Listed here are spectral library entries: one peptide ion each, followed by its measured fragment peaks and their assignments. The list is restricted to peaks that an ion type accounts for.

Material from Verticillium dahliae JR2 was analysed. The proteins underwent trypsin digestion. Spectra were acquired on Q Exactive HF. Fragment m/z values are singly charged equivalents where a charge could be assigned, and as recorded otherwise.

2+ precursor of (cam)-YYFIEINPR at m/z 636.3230
120.081	9	imm(F)
136.076	17	imm(Y)
175.119	8	y(1)
193.097	100	a(1)
233.165	3	FI-CO internal
243.132	1	IE internal
255.145	8	y(2)-NH3
261.160	3	FI internal
272.172	9	y(2)
283.144	4	YF-CO internal
311.139	16	YF internal
356.161	71	a(2)
369.188	5	y(3)-NH3
384.155	19	b(2)
386.213	4	y(3)
390.203	2	FIE internal
499.299	15	y(4)
531.223	5	b(3)
628.343	22	y(5)
741.427	29	y(6)
888.495	79	y(7)
1051.558	21	y(8)
P(correct): 0.85